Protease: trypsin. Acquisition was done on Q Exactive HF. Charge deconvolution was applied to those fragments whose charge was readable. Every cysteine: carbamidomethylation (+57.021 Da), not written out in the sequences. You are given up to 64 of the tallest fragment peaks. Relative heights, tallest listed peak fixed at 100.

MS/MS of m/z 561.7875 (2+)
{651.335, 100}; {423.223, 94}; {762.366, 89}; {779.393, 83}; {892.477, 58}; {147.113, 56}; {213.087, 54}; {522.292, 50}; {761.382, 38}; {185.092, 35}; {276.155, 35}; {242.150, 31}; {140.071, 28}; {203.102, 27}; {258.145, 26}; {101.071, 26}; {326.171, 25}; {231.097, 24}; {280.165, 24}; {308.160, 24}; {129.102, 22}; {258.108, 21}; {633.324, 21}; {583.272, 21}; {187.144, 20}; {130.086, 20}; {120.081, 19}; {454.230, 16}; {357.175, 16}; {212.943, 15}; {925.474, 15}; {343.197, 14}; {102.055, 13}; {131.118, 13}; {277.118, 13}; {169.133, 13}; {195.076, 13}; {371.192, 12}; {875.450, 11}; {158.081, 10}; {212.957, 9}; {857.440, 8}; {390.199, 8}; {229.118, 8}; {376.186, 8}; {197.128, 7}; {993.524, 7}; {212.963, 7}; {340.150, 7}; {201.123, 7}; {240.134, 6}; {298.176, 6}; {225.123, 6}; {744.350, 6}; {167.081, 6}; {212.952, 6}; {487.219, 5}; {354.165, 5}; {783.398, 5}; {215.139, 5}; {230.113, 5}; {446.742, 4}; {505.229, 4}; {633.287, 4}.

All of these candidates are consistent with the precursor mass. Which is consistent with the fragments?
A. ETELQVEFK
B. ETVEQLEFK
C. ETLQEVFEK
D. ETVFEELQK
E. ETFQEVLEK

Answer: C, ETLQEVFEK. Number of matched b and y ions: 7 for A, 6 for B, 12 for C, 5 for D and 6 for E.

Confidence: 99%
Ions assigned: 147.11 y1 | 276.16 y2 | 423.22 y3 | 522.29 y4 | 651.34 y5 | 326.17 y5(2+) | 779.39 y6 | 390.20 y6(2+) | 892.48 y7 | 446.74 y7(2+) | 993.52 y8 | 231.10 b2 | 129.10 y1-H2O | 130.09 y1-NH3 | 258.15 y2-H2O | 633.32 y5-H2O | 761.38 y6-H2O | 762.37 y6-NH3 | 875.45 y7-NH3 | 213.09 b2-H2O | 454.23 b4-H2O | 583.27 b5-H2O | 102.06 a1 | 203.10 a2 | 187.14 int. TL-CO | 197.13 int. TL-H2O | 201.12 int. EV-CO | 215.14 int. TL | 229.12 int. EV | 230.11 int. QE-CO | 242.15 int. LQ | 258.11 int. QE | 277.12 int. FE | 343.20 int. TLQ | 357.18 int. QEV | 371.19 int. LQE | 376.19 int. EVF | 505.23 int. EVFE | 101.07 immonium Q | 120.08 immonium F